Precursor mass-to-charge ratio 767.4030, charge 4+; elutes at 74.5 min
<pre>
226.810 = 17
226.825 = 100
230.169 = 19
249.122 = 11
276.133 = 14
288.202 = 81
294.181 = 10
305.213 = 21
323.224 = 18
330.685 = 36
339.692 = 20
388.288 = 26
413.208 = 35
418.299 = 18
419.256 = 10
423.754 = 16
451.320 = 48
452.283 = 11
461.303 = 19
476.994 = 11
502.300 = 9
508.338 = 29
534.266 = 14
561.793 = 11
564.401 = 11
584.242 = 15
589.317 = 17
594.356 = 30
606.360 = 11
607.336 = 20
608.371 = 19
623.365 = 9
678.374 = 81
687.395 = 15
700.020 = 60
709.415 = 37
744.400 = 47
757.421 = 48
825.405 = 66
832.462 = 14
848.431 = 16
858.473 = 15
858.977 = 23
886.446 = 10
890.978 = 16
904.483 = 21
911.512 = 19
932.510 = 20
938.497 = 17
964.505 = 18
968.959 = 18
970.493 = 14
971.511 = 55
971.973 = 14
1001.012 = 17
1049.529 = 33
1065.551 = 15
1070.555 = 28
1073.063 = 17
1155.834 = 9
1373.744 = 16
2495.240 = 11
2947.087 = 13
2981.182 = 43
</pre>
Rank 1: [+304.2071]-NSTAM[+15.9949]LTTFNEVNM[+15.9949]K[+304.2071]PIMDLR
Confidence: 0.90
Molecular formula: C119[13C]14H222N30[15N]4O41S3
Precursor mass error: -0.5 ppm
Bonds covered: 8 of 20
Measured neutral mass: 3065.583 Da
Explained peaks: y_2 288.202, y_4 534.266, y_6 744.400, b_1 419.256, b_3 607.336, b_4 678.374, b_5 825.405, b_6 938.497, b_3-H2O 589.317, intact tag 305.213
Looks chimeric with: [+304.2071]-FAAYFQQGNMESNGK[+304.2071], charge 3, m/z 767.39; its peaks: y_1 451.320, y_2 508.338, b_3 594.356, y_4 709.415, b_4 757.421, b_5 904.483

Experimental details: For digestion, trypsin was used. Instrument of acquisition: Orbitrap Fusion Lumos.